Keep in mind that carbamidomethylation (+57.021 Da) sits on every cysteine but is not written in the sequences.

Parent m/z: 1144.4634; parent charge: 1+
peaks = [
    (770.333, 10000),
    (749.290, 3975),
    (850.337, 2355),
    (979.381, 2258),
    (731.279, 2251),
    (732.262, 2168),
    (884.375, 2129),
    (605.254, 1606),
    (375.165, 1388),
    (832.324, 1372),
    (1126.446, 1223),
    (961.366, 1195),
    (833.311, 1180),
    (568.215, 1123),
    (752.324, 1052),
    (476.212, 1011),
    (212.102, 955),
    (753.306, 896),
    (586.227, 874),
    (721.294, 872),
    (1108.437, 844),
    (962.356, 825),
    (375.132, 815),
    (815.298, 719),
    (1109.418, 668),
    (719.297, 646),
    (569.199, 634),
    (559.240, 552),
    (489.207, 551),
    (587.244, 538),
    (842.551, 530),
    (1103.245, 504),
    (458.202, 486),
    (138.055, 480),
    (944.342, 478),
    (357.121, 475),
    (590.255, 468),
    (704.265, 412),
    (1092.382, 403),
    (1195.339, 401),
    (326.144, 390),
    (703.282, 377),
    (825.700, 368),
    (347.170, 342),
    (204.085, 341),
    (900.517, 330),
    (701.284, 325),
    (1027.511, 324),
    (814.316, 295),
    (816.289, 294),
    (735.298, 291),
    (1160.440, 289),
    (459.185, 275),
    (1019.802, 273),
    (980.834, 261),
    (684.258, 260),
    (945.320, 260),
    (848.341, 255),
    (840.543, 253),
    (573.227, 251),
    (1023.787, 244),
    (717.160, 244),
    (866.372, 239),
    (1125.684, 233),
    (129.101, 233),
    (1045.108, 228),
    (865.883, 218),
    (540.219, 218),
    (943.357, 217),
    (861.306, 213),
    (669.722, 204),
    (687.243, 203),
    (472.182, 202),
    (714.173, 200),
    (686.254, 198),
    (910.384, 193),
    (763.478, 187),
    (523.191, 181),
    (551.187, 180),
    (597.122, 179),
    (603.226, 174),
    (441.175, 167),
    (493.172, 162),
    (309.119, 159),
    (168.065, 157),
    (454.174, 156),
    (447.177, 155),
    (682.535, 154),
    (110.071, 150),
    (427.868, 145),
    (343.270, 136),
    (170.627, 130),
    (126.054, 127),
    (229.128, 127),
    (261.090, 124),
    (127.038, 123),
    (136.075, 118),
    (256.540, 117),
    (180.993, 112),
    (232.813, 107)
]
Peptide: EMNPNYTEF, probability 99%
Modified residues: none
Calculated mass: 1143.4543 Da
Precursor error: +1.6 ppm
Matched intensity: 69%
Cleavages seen: 7 of 8
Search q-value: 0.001
Precursor neutral mass: 1143.456 Da
Residues the ladder does not order: E1-M2
Annotation: 136.075 imm. Y | 212.102 internal NP | 261.090 b2 | 326.144 internal NPN | 375.132 b3 | 375.165 internal PNY | 454.174 b4-H2O | 472.182 b4 | 476.212 internal PNYT | 489.207 internal NPNY | 559.240 y4 | 568.215 b5-H2O | 569.199 b5-NH3 | 586.227 b5 | 605.254 internal PNYTE | 721.294 a6 | 731.279 b6-H2O | 732.262 b6-NH3 | 749.290 b6 | 752.324 y6-H2O | 753.306 y6-NH3 | 770.333 y6 | 832.324 b7-H2O | 833.311 b7-NH3 | 850.337 b7 | 866.372 y7-H2O | 884.375 y7 | 961.366 b8-H2O | 962.356 b8-NH3 | 979.381 b8 | 1126.446 precursor-H2O

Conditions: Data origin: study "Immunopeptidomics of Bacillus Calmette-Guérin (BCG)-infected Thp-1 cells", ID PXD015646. Sample conditions: organism: Homo sapiens infected with Mycobacterium bovis BCG; strain: THP-1; material: macrophage-like cells (PMA-differentiated); treatment: infection with BCG-GFP; extract: HLA class I-bound peptides (W6/32 immunoprecipitation); fraction: pooled even HPLC fractions. Proteolytic digestion was not part of the sample preparation. The spectra were recorded on Orbitrap Fusion Lumos.